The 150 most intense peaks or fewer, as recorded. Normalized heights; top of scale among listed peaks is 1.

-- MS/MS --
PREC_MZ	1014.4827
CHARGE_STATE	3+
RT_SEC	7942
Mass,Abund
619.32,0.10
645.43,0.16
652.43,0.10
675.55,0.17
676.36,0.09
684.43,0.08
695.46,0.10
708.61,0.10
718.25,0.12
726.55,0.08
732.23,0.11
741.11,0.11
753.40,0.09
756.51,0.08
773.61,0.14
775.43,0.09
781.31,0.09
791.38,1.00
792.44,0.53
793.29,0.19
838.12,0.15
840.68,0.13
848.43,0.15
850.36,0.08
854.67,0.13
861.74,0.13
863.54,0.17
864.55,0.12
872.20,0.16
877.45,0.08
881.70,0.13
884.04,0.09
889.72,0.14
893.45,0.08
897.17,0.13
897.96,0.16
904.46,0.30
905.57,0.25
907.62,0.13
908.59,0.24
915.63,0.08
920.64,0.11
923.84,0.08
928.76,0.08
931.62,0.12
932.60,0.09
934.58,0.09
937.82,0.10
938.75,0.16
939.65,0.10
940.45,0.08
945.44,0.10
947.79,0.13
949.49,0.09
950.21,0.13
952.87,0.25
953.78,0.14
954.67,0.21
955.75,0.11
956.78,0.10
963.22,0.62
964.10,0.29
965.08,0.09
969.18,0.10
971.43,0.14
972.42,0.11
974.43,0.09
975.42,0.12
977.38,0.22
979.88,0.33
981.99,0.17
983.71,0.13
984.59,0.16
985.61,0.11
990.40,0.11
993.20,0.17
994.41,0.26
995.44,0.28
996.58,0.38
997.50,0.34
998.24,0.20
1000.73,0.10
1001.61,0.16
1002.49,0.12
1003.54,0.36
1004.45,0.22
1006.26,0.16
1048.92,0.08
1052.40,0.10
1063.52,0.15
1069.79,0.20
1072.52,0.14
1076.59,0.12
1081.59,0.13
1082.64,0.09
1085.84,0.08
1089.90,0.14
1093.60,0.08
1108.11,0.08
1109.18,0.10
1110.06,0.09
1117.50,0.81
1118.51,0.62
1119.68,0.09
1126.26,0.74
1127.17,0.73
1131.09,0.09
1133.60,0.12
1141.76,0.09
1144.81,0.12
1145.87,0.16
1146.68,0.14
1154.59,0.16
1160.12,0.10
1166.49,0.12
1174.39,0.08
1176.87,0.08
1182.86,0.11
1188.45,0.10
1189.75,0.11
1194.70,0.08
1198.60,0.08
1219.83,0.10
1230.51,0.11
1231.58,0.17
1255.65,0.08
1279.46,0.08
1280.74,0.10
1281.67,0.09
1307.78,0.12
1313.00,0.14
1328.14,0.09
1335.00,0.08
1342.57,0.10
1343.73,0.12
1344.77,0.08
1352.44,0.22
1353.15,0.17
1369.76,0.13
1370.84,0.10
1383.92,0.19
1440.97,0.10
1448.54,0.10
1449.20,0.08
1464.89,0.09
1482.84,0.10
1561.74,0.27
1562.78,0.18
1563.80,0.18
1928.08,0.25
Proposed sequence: AENHNLALMSAQSIGC(cam)NIVNIGDDDLEK
Probability: 99%
Mods: carbamidomethylation on C16
Mass error: +1.1 ppm
Share of listed intensity explained: 29%
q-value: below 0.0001
Stretches of unproven order: A1-L8, S10-A11, G15-I18, V19-N20, D24-L26, E27-K28
Fragment annotation: 619.32 y5, 741.11 b14++, 791.38 y7, 792.44 y7 13C, 838.12 y15++, 863.54 b8, 881.70 y16++, 904.46 y8, 945.44 y17++, 963.22 b18++, 994.41 b9, 1003.54 b19-H2O++, 1063.52 b10-H2O, 1069.79 b20++, 1117.50 y10, 1118.51 y10 13C, 1126.26 b21++, 1154.59 b22++, 1383.92 b26++, 1561.74 y14, 1562.78 y14 13C

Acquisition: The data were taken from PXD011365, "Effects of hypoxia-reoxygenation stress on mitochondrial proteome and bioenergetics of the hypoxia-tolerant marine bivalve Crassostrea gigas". The material is from Magallana gigas. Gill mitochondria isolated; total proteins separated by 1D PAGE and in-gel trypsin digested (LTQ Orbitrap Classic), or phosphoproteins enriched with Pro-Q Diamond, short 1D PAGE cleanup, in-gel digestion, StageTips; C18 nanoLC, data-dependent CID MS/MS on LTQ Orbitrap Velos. Experimental condition: material: gill mitochondria; extract: phosphoprotein-enriched mitochondrial proteins. The enzyme used for digestion was trypsin. Precursor fragmentation: CID. Fragment tolerance: 0.5 m/z.